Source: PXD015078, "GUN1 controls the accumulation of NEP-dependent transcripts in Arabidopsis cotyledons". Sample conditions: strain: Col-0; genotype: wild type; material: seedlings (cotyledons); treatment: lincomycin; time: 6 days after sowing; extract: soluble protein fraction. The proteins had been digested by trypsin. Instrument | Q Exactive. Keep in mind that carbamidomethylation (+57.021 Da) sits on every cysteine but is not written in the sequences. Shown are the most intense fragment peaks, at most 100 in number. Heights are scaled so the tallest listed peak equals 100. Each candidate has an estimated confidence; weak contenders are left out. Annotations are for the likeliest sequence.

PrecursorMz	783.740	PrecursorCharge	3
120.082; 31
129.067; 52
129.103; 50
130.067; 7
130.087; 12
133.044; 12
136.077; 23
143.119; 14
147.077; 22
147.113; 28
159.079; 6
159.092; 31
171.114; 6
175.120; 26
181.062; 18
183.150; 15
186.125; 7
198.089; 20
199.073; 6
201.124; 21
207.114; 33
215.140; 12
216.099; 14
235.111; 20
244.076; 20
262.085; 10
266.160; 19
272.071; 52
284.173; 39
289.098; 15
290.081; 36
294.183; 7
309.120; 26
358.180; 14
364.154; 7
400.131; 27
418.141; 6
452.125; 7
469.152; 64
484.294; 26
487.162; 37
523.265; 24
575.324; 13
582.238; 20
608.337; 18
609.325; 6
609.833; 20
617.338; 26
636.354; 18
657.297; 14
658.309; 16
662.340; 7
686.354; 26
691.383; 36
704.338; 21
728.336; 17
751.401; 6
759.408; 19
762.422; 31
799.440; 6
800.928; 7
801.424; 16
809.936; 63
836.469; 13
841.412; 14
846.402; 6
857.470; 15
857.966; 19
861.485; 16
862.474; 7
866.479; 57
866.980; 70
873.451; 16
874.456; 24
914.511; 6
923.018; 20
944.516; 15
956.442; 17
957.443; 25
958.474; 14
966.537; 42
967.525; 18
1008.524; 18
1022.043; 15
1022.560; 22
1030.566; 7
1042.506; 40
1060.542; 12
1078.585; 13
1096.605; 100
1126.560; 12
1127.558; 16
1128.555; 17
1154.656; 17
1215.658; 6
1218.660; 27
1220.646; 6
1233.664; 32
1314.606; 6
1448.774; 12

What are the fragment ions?
147.113	y1
284.173	y2
484.294	y4
686.354	y6
799.440	y7
1096.605	y10
1233.664	y11
617.338	y11++
759.408	y14++
809.936	y15++
866.479	y16++
923.018	y17++
966.537	y18++
1030.566	y19++
290.081	b2
418.141	b3
129.103	y1-H2O
130.087	y1-NH3
266.160	y2-H2O
1078.585	y10-H2O
1215.658	y11-H2O
608.337	y11-H2O++
800.928	y15-H2O++
801.424	y15-NH3++
857.470	y16-H2O++
857.966	y16-NH3++
914.511	y17-NH3++
1022.043	y19-NH3++
272.071	b2-H2O
400.131	b3-H2O
487.162	b4-H2O
262.085	a2
133.044	immonium C(cam)
866.980	y16++ iso1

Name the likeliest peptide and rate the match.
ECQSLLTNGIHPTVISDSLHK
Match confidence: 99%